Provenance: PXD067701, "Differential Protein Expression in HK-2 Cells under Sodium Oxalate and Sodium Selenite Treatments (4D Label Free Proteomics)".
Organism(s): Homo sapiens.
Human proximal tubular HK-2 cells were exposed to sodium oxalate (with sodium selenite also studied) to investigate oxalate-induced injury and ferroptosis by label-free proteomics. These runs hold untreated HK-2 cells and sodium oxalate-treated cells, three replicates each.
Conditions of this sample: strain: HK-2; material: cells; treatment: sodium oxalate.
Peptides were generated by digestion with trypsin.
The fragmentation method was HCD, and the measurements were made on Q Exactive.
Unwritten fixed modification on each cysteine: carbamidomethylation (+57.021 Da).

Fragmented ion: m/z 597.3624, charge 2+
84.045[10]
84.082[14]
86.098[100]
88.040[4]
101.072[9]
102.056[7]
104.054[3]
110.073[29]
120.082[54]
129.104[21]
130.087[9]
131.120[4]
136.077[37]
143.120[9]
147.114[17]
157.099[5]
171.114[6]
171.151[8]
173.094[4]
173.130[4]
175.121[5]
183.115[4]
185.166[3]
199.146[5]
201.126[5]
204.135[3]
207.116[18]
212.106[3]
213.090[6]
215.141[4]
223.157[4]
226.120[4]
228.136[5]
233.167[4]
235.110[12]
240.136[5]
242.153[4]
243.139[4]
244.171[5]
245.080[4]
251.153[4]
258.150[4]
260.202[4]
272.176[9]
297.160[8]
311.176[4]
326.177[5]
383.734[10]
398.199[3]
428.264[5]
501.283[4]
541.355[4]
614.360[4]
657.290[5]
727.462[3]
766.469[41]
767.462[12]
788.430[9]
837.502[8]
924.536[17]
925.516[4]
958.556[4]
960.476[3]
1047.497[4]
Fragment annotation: y1 +R = 175.121 | y2 +P = 272.176 | y4 +GV = 428.264 | y5 +L = 541.355 | y7 +PQ = 766.469 | y7++ = 383.734 | y8 +A = 837.502 | y9 +S = 924.536 | b2 +VG = 157.099 | a2 = 129.104 | int. APQ = 297.160 | immonium Q-NH3 = 84.045 | immonium L/I = 86.098 | immonium Q = 101.072
Top hit: VGLSAPQLGVPR
P(correct): 99%
Monoisotopic mass: 1192.6928 Da
Precursor mass error: +14.6 ppm
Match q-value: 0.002
Source protein: Peptide deformylase, mitochondrial (PDF, Q9HBH1)
Location: 109-120
Taxon: Homo sapiens
Specificity: one end was not made by the enzyme
Residues the ladder does not order: V1-G2, P6-Q7, G9-V10